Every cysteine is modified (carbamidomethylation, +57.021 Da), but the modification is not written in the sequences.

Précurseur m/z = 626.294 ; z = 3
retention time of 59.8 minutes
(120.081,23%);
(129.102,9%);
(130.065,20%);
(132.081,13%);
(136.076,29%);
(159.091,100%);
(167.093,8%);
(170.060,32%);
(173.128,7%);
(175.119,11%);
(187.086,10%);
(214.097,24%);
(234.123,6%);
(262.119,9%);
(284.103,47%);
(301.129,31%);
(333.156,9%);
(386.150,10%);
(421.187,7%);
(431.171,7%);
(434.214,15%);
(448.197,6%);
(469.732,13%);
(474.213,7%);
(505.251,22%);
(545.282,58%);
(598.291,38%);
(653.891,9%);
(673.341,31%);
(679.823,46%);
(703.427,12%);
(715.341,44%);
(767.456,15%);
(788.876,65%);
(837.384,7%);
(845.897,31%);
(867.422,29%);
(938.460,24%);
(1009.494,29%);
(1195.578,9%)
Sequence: WNFAYWAAHQPWSRG 99%
Theoretical neutral mass: 1875.8594 Da | Protein match: Bone marrow proteoglycan (PRG2, P13727) | Organism: Homo sapiens | Order taken from the database: H9-P11, W12-G15
Interpreted peaks: {"505.251": "y4", "867.422": "y7", "434.214": "y7^2+", "938.460": "y8", "469.732": "y8^2+", "1009.494": "y9", "1195.578": "y10", "598.291": "y10^2+", "679.823": "y11^2+", "715.341": "y12^2+", "788.876": "y13^2+", "845.897": "y14^2+", "301.129": "b2", "448.197": "b3", "837.384": "y14-17^2+", "284.103": "b2-17", "431.171": "b3-17", "234.123": "int(NF-28)", "262.119": "int(NF)", "333.156": "int(NFA)", "421.187": "int(AYW)", "120.081": "immonium F", "136.076": "immonium Y", "159.091": "immonium W"}

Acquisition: Sample organism: Homo sapiens. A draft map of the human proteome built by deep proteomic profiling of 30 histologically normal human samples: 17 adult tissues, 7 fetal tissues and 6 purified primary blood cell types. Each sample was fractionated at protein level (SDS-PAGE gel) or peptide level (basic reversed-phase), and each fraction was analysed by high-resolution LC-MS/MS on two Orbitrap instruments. Sample details: clinical group: histologically normal; time: adult; material: CD4+ T cells; extract: SDS-PAGE gel protein fractionation; method: gel fractionation, LTQ Orbitrap Velos; fraction: 04. Note that fragmentation was by HCD.